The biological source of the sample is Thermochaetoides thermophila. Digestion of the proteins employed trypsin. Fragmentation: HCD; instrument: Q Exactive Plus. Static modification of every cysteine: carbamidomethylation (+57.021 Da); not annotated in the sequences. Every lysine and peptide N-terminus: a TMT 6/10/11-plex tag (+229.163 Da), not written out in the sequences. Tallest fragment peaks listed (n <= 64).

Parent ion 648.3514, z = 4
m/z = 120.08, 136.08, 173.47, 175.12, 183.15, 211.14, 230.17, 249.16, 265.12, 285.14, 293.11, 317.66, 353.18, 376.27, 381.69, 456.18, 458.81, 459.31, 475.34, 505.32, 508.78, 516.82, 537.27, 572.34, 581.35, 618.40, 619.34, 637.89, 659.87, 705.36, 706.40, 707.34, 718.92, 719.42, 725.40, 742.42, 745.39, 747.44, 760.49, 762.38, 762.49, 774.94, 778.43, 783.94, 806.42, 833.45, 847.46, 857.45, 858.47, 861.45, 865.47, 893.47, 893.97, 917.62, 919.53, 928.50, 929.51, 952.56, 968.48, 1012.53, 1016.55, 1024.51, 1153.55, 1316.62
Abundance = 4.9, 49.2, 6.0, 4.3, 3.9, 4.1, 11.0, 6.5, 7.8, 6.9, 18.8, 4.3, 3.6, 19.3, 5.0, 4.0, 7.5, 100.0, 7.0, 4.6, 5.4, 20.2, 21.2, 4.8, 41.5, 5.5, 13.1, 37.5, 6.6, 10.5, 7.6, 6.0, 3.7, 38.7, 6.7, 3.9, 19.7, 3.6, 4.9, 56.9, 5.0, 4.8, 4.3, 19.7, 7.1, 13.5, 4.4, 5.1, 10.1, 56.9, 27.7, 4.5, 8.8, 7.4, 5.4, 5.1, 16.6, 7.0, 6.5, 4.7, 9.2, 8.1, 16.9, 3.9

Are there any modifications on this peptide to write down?
The answer is no.

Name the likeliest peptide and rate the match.
FCPAGVYEYIEDPSKK
Probability correct: 0.99

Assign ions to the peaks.
  120.08 immonium F
  136.08 immonium Y
  230.17 cleaved tag
  265.12 internal YE-CO
  293.11 internal YE
  376.27 y1+
  456.18 internal YEY
  459.31 y4++
  516.82 y5++
  537.27 b2+
  572.34 y6-H2O++
  581.35 y6++
  637.89 y7++
  705.36 b4+
  719.42 y8++
  762.38 b5+
  774.94 y9-H2O++
  783.94 y9++
  833.45 a6+
  861.45 b6+
  865.47 y10++
  917.62 y4+
  1024.51 b7+
  1153.55 b8+
  1316.62 b9+
Probably co-isolated: ALESDLAPIVIM[Oxidation]ASNR, charge 3, m/z 649.02; its peaks: y1+ 175.12, y6+ 707.34, b5+ 745.39, y7+ 806.42, b6+ 858.47, b7+ 929.51, y9+ 1016.55